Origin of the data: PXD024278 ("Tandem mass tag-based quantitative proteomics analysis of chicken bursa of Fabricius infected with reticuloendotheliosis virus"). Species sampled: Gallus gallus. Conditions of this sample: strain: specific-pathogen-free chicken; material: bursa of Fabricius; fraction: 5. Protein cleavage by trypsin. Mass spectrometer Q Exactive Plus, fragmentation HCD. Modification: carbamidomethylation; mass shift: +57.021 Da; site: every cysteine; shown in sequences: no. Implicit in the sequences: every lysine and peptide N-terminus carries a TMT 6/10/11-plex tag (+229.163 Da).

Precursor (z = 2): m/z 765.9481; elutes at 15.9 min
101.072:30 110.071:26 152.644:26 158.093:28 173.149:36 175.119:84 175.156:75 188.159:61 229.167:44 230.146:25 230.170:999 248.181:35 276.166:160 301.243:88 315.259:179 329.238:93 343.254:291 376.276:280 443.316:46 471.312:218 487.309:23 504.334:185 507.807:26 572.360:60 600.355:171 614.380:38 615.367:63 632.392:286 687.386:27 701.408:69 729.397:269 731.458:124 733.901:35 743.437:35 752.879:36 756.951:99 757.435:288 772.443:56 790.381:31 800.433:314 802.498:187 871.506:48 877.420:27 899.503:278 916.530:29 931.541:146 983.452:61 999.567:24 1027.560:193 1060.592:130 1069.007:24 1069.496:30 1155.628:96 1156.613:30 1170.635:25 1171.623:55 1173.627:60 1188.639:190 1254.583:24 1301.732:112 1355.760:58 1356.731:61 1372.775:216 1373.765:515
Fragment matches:
y1 +K	376.276
y2 +Q	504.334
y3 +Q	632.392
y4 +V	731.458
y5 +A	802.498
y6 +E	931.541
y7 +E	1060.592
y8 +Q	1188.639
b1 +L	343.254
b2 +Q	471.312
b3 +E	600.355
b4 +E	729.397
b5 +A	800.433
b6 +V	899.503
b7 +Q	1027.560
b8 +Q	1155.628
y2-NH3	487.309
y3-H2O	614.380
y3-NH3	615.367
y8-H2O	1170.635
y8-NH3	1171.623
a1	315.259
a2	443.316
a3	572.360
a5	772.443
a6	871.506
a7	999.567
prec-NH3²⁺	757.435
immonium Q	101.072
tag ion	230.170
Candidates:
#1 LQEEAVQQK (confident)
Modifications: only the fixed ones | Monoisotopic mass: 1529.8819 Da | Explained intensity: 69% | Bonds covered: 8 of 8 | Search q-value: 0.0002 | Protein match: Peter pan homolog (LOC107051197, A0A8V0X785) | Location: 328-336 | Organism: Gallus gallus | Precursor neutral mass: 1529.882 Da | Residues whose order the peaks leave open: none